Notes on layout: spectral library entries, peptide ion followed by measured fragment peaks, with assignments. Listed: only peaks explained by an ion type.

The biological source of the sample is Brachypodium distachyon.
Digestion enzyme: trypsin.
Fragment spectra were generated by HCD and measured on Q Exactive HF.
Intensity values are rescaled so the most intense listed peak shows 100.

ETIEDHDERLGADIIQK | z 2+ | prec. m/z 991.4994
1707.797 : 39% [b15+]
1594.717 : 27% [b14+]
1481.639 : 60% [b13+]
1394.721 : 15% [y12+]
1142.641 : 34% [y10+]
982.986 : 87% [precursor-NH3++]
982.490 : 64% [precursor-H2O++]
918.441 : 35% [b16++]
909.928 : 10% [b16-NH3++]
854.415 : 21% [b15++]
840.335 : 31% [b7+]
797.870 : 36% [b14++]
789.369 : 15% [b14-NH3++]
744.422 : 14% [y7+]
741.327 : 44% [b13++]
732.321 : 26% [b13-H2O++]
725.308 : 11% [b6+]
698.373 : 24% [y12++ M+1]
697.875 : 23% [y12++]
616.366 : 17% [y5+]
501.339 : 81% [y4+]
388.256 : 53% [y3+]
344.180 : 14% [b3+]
326.171 : 23% [b3-H2O+]
275.172 : 82% [y2+]
258.145 : 100% [y2-NH3+]
257.161 : 65% [y2-H2O+]
242.151 : 23% [int IQ]
231.098 : 23% [b2+]
213.087 : 14% [b2-H2O+]
147.113 : 21% [y1+]
130.086 : 20% [y1-NH3+]
129.102 : 52% [y1-H2O+]
110.072 : 10% [immonium H]
Reliability: 99%

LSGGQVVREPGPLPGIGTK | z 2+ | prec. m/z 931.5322
1614.907 : 3% [b17+]
1557.879 : 11% [b16+]
1529.870 : 4% [y15-H2O+]
1444.789 : 8% [b15+]
1290.714 : 58% [b13+]
1262.727 : 22% [a13+]
1221.700 : 8% [y12+]
1177.634 : 4% [b12+]
1080.585 : 8% [b11+]
1023.559 : 3% [b10+]
936.553 : 18% [y10+]
926.514 : 18% [b9+]
922.527 : 11% [precursor-H2O++]
898.511 : 5% [a9+]
831.476 : 4% [y17++]
797.471 : 8% [b8+]
641.362 : 4% [b7+]
572.340 : 100% [y6+]
554.329 : 13% [y6-H2O+]
542.293 : 6% [b6+]
443.225 : 3% [b5+]
426.235 : 4% [int PGIGT]
418.266 : 9% [y4+]
365.217 : 3% [int PGPL]
330.140 : 3% [int SGGQ]
325.187 : 5% [int PGIG]
305.182 : 33% [y3+]
287.170 : 3% [y3-H2O+]
268.166 : 4% [int GPL]
248.161 : 10% [y2+]
173.129 : 3% [a2+]
155.081 : 9% [int PG]
147.112 : 13% [y1+]
130.086 : 5% [y1-NH3+]
129.102 : 18% [y1-H2O+]
Reliability: 99%